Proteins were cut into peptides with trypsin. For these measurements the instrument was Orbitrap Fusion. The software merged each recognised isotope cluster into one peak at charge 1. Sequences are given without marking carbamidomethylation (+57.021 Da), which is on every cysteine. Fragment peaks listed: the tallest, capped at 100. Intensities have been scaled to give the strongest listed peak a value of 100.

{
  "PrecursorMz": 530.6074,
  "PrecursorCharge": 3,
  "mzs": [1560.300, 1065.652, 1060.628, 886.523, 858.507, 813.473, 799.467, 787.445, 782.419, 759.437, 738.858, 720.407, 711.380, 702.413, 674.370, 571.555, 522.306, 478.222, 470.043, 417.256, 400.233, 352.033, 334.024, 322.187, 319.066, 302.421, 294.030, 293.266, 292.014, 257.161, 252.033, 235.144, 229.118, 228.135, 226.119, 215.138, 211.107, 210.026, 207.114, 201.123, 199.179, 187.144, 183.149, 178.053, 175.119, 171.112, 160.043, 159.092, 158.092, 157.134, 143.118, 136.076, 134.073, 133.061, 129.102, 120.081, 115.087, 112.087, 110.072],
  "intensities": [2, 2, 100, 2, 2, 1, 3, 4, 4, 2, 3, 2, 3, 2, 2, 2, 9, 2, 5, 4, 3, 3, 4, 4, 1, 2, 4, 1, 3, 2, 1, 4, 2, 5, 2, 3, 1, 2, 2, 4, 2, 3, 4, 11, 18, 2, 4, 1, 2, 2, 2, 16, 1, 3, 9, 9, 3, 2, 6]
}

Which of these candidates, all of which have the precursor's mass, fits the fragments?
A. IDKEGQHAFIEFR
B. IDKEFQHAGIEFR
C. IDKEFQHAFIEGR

A (IDKEGQHAFIEFR). b and y ions matched in the spectrum: 7 for A, 5 for B and 3 for C.

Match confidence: confident, 99%
Annotated peaks:
immonium H	110.072
immonium R-NH3	112.087
immonium F	120.081
y1-NH3	158.092
y1	175.119
a2	201.123
b2-H2O	211.107
y3(2+)	226.119
b2	229.118
y2	322.187
y5	711.380
y12(2+)	738.858
y6	782.419